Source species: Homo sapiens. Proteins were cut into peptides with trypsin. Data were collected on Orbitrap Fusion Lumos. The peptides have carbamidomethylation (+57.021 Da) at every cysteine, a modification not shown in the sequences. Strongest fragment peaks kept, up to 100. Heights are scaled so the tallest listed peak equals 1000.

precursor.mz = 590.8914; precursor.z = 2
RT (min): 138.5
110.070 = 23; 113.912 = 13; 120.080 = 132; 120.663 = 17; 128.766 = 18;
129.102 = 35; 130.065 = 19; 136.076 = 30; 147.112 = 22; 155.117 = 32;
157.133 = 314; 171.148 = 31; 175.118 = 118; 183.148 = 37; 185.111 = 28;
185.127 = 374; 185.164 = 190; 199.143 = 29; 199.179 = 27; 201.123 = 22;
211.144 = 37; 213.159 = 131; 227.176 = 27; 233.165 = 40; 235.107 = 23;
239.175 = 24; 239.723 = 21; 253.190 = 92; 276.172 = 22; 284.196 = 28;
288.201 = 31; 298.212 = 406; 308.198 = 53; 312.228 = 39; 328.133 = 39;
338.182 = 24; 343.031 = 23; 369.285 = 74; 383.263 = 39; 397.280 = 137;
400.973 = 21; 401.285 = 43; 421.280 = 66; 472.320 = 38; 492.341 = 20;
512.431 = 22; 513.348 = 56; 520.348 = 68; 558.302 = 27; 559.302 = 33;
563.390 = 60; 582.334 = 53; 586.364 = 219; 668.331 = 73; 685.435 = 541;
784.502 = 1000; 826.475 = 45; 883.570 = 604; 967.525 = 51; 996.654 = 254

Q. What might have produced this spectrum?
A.
  ALLVVVNALLR | near certain

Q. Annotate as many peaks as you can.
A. {"175.118": "y1", "288.201": "y2", "401.285": "y3", "472.320": "y4", "586.364": "y5", "685.435": "y6", "784.502": "y7", "883.570": "y8", "996.654": "y9", "185.127": "b2", "298.212": "b3", "397.280": "b4", "157.133": "a2", "369.285": "a4", "171.148": "int VV-CO", "185.164": "int LV-CO", "199.143": "int VV", "199.179": "int LL-CO", "213.159": "int LV", "227.176": "int LL", "312.228": "int LVV"}

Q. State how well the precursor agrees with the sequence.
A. Calculated m/z: 590.8924; error: -1.8 ppm.